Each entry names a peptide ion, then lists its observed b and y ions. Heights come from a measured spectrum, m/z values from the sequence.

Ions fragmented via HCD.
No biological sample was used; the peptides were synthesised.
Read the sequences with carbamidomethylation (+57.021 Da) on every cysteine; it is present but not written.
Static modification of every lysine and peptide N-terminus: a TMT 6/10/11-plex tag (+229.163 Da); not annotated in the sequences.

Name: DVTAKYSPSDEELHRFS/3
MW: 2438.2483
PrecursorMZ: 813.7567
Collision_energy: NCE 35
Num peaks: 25
345.197 999 b1
409.219 130 y3
444.266 340 b2
487.308 430 b5^2+
545.313 210 b3
546.278 160 y4
568.839 430 b6^2+
612.355 629 b7^2+
616.350 190 b4
659.362 300 y5
704.398 60 b9^2+
761.911 779 b10^2+
788.405 180 y6
826.433 310 b11^2+
890.954 509 b12^2+
917.448 689 y7
947.496 230 b13^2+
947.978 220 y14^2+
998.502 200 y15^2+
1016.025 100 b14^2+
1048.036 200 y16^2+
1119.506 90 y9
1216.559 370 y10
1303.591 180 y11
1466.655 140 y12

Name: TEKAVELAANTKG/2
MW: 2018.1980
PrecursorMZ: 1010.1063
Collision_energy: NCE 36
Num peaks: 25
331.218 280 b1
433.297 669 y2
460.260 340 b2
534.345 519 y3
558.837 210 b6^2+
648.388 619 y4
650.897 220 b8^2+
719.425 689 y5
743.438 220 b10^2+
780.480 290 y11^2+
790.462 579 y6
817.518 719 b3
845.001 230 y12^2+
888.555 819 b4
903.546 599 y7
972.590 539 b12^2+
987.624 709 b5
1032.589 450 y8
1116.667 999 b6
1131.657 260 y9
1202.694 450 y10
1229.751 509 b7
1300.788 529 b8
1371.825 320 b9
1485.868 200 b10

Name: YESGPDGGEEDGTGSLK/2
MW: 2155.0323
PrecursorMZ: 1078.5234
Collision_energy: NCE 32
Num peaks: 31
376.276 549 y1
393.234 320 b1
489.360 150 y2
522.276 529 b2
576.392 110 y3
609.308 270 b3
633.413 200 y4
666.330 230 b4
734.461 70 y5
745.862 20 y13^2+
763.382 20 b5
774.373 20 y14^2+
791.482 989 y6
817.889 20 y15^2+
878.409 999 b6
906.509 140 y7
935.431 60 b7
992.452 40 b8
1035.552 100 y8
1121.495 90 b9
1164.595 20 y9
1221.616 40 y10
1250.537 60 b10
1278.637 430 y11
1365.564 260 b11
1422.586 10 b12
1490.717 40 y13
1523.634 10 b13
1547.739 30 y14
1634.771 50 y15
1667.687 10 b15

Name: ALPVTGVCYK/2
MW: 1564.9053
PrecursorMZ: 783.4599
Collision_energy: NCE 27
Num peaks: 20
301.207 340 b1
376.276 100 y1
414.291 999 b2
511.344 20 b3
539.339 60 y2
576.818 90 y8^2+
610.413 110 b4
633.360 100 y9^2+
699.370 120 y3
711.460 60 b5
768.482 30 b6
798.438 30 y4
855.460 110 y5
867.550 50 b7
956.507 90 y6
1027.581 20 b8
1055.576 20 y7
1152.628 539 y8
1190.644 20 b9
1265.713 80 y9

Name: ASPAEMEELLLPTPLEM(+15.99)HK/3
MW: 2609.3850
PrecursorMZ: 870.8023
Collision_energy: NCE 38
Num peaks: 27
257.171 30 y2^2+
301.207 70 b1
330.689 20 y3^2+
376.276 310 y1
388.239 160 b2
395.210 30 y4^2+
451.752 30 y5^2+
500.278 400 y6^2+
513.335 320 y2
550.802 30 y7^2+
556.329 210 b4
599.329 90 y8^2+
655.871 30 y9^2+
660.370 90 y3
685.372 999 b5
789.413 60 y4
816.412 400 b6
902.497 20 y5
945.455 220 b7
999.549 110 y6
1074.497 619 b8
1100.597 20 y7
1187.582 250 b9
1197.650 200 y8
1300.666 130 b10
1310.734 10 y9
1413.750 30 b11

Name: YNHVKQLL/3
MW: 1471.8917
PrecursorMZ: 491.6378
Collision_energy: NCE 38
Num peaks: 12
132.102 50 y1
245.186 30 y2
322.671 739 b3^2+
372.206 150 b4^2+
393.234 110 b1
507.276 999 b2
550.834 350 b5^2+
614.864 90 b6^2+
644.335 589 b3
730.502 330 y4
743.404 50 b4
829.571 70 y5

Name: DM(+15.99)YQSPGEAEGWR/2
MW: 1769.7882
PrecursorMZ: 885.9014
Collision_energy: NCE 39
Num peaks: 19
175.119 649 y1
345.197 999 b1
361.198 70 y2
418.220 829 y3
492.233 110 b2
547.262 70 y4
618.299 430 y5
655.296 60 b3
747.342 30 y6
783.354 110 b4
804.363 60 y7
870.386 110 b5
901.416 460 y8
988.448 260 y9
1024.461 10 b7
1116.507 100 y10
1153.503 20 b8
1224.540 10 b9
1279.570 140 y11

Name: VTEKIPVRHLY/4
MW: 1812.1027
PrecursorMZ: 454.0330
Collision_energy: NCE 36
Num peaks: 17
182.081 180 y1
295.165 30 y2
329.239 100 b1
392.727 30 y6^2+
430.286 150 b2
432.224 40 y3
458.797 999 b4^2+
461.303 240 b8^3+
506.989 100 b9^3+
515.339 200 b5^2+
559.329 170 b3
588.325 70 y4
613.400 110 b7^2+
687.394 90 y5
691.450 120 b8^2+
784.446 619 y6
897.531 20 y7

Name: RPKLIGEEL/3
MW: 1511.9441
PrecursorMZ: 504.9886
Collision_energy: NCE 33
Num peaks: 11
132.102 999 y1
193.639 360 b1^2+
261.145 120 y2
420.795 80 b3^2+
477.337 120 b4^2+
533.879 160 b5^2+
562.389 120 b6^2+
564.347 80 y8^2+
626.911 519 b7^2+
691.432 639 b8^2+
1127.687 40 y8

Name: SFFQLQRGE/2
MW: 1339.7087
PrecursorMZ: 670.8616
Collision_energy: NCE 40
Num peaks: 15
148.060 180 y1
205.082 110 y2
317.202 519 b1
361.183 130 y3
464.271 749 b2
489.242 120 y4
568.824 100 b7^2+
602.326 200 y5
611.339 839 b3
730.384 130 y6
739.398 999 b4
852.482 270 b5
877.453 150 y7
980.540 140 b6
1024.521 210 y8

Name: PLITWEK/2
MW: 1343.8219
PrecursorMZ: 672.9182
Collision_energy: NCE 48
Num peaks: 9
327.223 170 b1
376.276 380 y1
440.307 999 b2
505.318 170 y2
553.391 260 b3
654.439 90 b4
691.398 90 y3
792.445 60 y4
905.529 20 y5